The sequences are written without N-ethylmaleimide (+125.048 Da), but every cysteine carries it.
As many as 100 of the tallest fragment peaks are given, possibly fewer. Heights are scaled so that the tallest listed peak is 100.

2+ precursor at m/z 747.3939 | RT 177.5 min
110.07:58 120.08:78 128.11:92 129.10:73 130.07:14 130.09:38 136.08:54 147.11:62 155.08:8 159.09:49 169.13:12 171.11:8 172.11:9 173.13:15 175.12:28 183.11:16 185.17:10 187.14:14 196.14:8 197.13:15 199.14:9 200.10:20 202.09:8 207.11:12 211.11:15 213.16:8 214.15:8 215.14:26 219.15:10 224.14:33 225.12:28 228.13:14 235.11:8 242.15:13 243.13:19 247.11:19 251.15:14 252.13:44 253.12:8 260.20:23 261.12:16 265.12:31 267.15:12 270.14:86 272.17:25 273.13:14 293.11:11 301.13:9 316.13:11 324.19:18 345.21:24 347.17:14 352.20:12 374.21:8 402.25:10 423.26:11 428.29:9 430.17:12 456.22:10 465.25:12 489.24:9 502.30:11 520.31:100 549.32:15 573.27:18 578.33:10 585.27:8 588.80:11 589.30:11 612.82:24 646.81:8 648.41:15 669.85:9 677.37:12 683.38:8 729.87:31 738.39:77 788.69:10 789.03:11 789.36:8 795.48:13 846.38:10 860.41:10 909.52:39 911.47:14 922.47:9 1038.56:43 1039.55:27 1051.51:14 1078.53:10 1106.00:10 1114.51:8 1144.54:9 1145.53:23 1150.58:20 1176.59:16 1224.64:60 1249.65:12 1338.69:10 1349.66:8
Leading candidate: (ac)-LNWENFKPYIK (confidence 85%); none of these (confidence 15%)
Modifications: acetylation on the N-terminus
Molecular formula: C73H104N16O18
Calculated mass: 1492.7715 Da
Cleavages seen: 10 of 10
Assignments:
| m/z | ion |
|---|---|
| 120.08 | immonium F |
| 128.11 | a1 |
| 129.10 | y1-H2O |
| 130.09 | y1-NH3 |
| 136.08 | immonium Y |
| 147.11 | y1 |
| 159.09 | immonium W |
| 242.15 | a2 |
| 252.13 | b2-H2O |
| 253.12 | b2-NH3 |
| 260.20 | y2 |
| 261.12 | int. PY |
| 270.14 | b2 |
| 273.13 | int. NW-CO |
| 301.13 | int. NW |
| 316.13 | int. WE |
| 374.21 | int. PYI |
| 423.26 | y3 |
| 430.17 | int. NWE |
| 456.22 | b3 |
| 502.30 | y4-H2O |
| 520.31 | y4 |
| 585.27 | b4 |
| 612.82 | y9^2+ |
| 648.41 | y5 |
| 669.85 | y10^2+ |
| 738.39 | prec-H2O^2+ |
| 795.48 | y6 |
| 846.38 | b6 |
| 909.52 | y7 |
| 1038.56 | y8 |
| 1224.64 | y9 |
| 1338.69 | y10 |

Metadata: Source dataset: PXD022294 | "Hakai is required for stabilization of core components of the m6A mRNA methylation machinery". Sample: Drosophila melanogaster. Experimental condition: strain: S2R+; material: cells; genotype: control knockdown (lacZ dsRNA). The peptides come from proteins digested with trypsin. Run on Q Exactive Plus, fragmented with HCD.